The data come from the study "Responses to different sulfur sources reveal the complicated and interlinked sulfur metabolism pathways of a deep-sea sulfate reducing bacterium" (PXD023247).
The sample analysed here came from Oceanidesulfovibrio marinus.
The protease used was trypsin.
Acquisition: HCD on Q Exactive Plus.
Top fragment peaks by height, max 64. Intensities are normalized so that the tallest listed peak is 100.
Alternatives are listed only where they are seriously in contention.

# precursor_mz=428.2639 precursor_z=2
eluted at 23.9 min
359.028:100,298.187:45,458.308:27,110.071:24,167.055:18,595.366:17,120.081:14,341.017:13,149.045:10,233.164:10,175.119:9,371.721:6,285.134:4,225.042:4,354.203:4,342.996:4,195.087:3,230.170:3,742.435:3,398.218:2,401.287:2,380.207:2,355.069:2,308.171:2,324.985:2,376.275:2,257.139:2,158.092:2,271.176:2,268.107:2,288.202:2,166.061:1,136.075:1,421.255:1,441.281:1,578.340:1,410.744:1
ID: LFHGLLR
Certainty: very strong, 99%
Molecular formula: C41H66N12O8 | Calculated mass: 854.5127 Da | Explained intensity: 52% | Backbone bonds with an ion: 6 of 6 | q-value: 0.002 | Observed mass: 854.513 Da
Interpreted peaks: 110.071 Imm-H, 120.081 Imm-F, 158.092 y(1)-NH3, 175.119 y(1), 195.087 int. HG, 233.164 a(2), 257.139 int. FH-CO, 271.176 y(2)-NH3, 285.134 int. FH, 288.202 y(2), 298.187 y(5)++, 308.171 int. HGL, 371.721 y(6)++, 380.207 b(3)-H2O, 398.218 b(3), 401.287 y(3), 421.255 int. HGLL, 441.281 y(4)-NH3, 458.308 y(4), 578.340 y(5)-NH3, 595.366 y(5), 742.435 y(6)